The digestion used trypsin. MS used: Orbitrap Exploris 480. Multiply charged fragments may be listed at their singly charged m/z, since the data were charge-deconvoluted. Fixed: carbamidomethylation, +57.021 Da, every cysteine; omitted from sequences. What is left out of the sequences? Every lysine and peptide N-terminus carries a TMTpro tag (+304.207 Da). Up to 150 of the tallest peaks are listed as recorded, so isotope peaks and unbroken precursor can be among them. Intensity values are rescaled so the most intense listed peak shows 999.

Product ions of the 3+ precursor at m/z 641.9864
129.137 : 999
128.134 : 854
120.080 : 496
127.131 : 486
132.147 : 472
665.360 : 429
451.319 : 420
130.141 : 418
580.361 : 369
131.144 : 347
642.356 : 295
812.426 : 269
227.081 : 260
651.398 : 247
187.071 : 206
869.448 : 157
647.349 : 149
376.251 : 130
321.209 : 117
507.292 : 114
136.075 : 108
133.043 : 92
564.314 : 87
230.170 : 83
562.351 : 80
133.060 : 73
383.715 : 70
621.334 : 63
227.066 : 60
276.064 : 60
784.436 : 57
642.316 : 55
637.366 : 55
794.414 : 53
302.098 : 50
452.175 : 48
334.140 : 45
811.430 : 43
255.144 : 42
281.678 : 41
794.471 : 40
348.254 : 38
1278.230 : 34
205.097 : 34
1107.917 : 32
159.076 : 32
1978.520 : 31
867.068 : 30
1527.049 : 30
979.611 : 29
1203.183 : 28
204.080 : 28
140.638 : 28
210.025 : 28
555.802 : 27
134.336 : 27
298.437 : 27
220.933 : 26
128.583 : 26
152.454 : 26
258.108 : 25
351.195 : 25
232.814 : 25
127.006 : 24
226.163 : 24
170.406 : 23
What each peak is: 451.319: y(1) | 226.163: y(1)²⁺ | 580.361: y(2) | 651.398: y(3) | 811.430: y(4) | 376.251: b(1) | 507.292: b(2) | 564.314: b(3) | 665.360: b(4) | 812.426: b(5) | 869.448: b(6) | 562.351: y(2)-H2O | 281.678: y(2)-H2O²⁺ | 647.349: b(4)-H2O | 794.414: b(5)-H2O | 348.254: a(1) | 637.366: a(4) | 784.436: a(5) | 159.076: internal GT | 187.071: internal GE | 205.097: internal FG | 276.064: internal DC | 302.098: internal GED | 334.140: internal FGE | 120.080: immonium F | 133.043: immonium C(cam) | 127.131: reporter ion | 128.134: reporter ion | 129.137: reporter ion | 130.141: reporter ion | 131.144: reporter ion | 132.147: reporter ion
Possible sequences:
1. AMGTFGEDCAEK [99%]
Molecular formula: C69[13C]14H132N16[15N]4O27S2
Calculated mass: 1922.9363 Da
Error: +0.5 ppm
Matched intensity: 80%
Cleavages seen: 10 of 11
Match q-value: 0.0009
Precursor neutral mass: 1922.937 Da